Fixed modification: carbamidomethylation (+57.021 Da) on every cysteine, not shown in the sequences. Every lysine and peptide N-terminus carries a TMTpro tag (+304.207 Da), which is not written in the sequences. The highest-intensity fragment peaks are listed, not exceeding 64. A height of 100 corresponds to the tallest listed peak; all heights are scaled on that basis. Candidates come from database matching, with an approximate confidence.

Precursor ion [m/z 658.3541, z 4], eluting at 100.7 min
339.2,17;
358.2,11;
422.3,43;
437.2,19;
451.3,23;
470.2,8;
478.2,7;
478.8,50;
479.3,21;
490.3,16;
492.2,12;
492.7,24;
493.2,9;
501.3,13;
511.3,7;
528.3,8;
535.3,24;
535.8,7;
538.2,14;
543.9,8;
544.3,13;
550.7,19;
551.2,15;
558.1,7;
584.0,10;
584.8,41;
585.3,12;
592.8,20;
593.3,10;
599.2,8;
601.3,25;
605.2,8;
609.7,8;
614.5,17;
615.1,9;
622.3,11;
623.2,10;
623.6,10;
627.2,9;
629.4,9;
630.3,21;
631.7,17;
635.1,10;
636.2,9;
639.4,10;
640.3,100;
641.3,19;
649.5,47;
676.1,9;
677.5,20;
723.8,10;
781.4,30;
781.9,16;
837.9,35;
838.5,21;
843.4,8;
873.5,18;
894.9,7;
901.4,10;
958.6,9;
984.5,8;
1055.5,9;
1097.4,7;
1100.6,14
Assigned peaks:
422.3	b5²⁺
451.3	y1
478.8	b6²⁺
490.3	b2
538.2	y2
723.8	y10²⁺
781.4	y11²⁺
837.9	y12²⁺
843.4	b5
894.9	y13²⁺
901.4	y5
958.6	y14²⁺
1097.4	y17-H2O²⁺
Best candidate: NAPQQLIDFADLVTDM[+15.9949]SK - 90%
Calculated mass: 2629.3918 Da
Precursor error: -1.7 ppm
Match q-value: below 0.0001
Protein match: Cob(I)alamin adenosyltransferase (KY5_1770, A0A291Q5H5)
Protein positions: 168-185
Organism: Streptomyces formicae
Order taken from the database: N1-A2, P3-Q4, F9-V13, T14-M16

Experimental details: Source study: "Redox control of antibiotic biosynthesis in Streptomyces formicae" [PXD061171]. Sample organism: Streptomyces formicae. Recorded for this sample: material: whole-cell biomass; medium: SFM agar; time: 5 days growth. Enzyme: trypsin. Fragmentation: CID; instrument: Orbitrap Eclipse. Expect fragment mass errors of up to 0.5 m/z.